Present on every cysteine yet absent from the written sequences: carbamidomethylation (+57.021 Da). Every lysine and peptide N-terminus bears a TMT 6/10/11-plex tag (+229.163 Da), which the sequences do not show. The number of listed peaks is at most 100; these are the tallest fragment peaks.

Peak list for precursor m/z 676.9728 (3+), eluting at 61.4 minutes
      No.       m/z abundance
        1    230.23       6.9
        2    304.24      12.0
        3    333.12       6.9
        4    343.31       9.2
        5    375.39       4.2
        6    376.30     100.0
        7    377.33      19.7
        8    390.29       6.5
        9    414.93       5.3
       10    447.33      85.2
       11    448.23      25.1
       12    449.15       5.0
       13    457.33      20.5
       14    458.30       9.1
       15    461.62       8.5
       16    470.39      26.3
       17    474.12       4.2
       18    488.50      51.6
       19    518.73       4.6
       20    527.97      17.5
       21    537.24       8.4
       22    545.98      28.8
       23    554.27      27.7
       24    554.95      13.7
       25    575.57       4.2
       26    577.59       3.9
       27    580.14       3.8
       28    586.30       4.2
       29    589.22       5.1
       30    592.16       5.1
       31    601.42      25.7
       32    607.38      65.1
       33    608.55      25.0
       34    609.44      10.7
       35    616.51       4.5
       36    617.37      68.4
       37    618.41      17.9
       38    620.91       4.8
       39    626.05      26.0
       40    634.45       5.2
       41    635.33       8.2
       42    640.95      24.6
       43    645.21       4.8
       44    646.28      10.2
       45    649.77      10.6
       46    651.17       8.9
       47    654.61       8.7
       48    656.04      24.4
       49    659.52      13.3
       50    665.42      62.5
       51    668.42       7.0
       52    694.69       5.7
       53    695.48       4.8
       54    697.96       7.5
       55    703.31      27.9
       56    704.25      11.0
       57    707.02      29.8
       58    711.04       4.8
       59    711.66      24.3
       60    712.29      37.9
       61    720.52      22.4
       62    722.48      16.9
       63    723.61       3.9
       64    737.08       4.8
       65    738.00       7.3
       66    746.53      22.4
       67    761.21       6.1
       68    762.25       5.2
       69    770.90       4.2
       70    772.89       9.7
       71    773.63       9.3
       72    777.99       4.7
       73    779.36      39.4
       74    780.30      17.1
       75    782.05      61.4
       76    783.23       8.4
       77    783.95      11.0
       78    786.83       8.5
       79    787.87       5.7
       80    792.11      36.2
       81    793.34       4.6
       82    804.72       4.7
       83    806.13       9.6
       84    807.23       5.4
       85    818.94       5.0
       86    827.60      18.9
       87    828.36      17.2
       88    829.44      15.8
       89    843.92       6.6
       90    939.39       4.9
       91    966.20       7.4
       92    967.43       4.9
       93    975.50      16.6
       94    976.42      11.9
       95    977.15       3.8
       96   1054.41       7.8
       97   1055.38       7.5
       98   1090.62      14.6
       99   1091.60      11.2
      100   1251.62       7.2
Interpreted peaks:
- y1+ +K, 376.30
- y2+ +A, 447.33
- y3+ +C, 607.38
- y3++, 304.24
- y4+ +D, 722.48
- y5+ +G, 779.36
- y5++, 390.29
- y6+ +C, 939.39
- y6++, 470.39
- y7+ +D, 1054.41
- y7++, 527.97
- y8++ +M(+15.99), 601.42
- y10++ +PN, 707.02
- y11++ +C, 786.83
- y12++ +N, 843.92
- b1+ +I, 343.31
- b2+ +N, 457.33
- b3+ +C, 617.37
- b6+ +PNM(+15.99), 975.50
- b6++, 488.50
- b7+ +D, 1090.62
- b7++, 545.98
- b8++ +C, 626.05
- b9++ +G, 654.61
- b11++ +DC, 792.11
- b12++ +A, 827.60
- y1+ 13C, 377.33
- y2+ 13C, 448.23
- y3+ 13C, 608.55
- b3+ 13C, 618.41
- y4+ 13C, 723.61
- y5+ 13C, 780.30
- b6+ 13C, 976.42
- b7+ 13C, 1091.60
Call: INCPNM(+15.99)DCGDCAK [0.99]
Calculated mass: 2027.8939 Da
Bonds covered: 11 of 12
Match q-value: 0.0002
Observed mass: 2027.897 Da
Residues the ladder does not order: P4-N5

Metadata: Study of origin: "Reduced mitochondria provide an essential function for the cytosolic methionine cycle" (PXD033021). organism=Paratrimastix pyriformis. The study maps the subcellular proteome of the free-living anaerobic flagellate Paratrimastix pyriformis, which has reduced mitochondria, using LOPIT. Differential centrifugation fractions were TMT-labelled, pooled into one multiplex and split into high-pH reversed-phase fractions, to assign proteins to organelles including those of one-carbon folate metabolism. Sample details: material: cells; tmt channels: differential centrifugation subcellular fractions (LOPIT). Proteins were digested with trypsin. Spectra were acquired by CID fragmentation; the instrument was Orbitrap Fusion. Fragment tolerance: 0.5 m/z.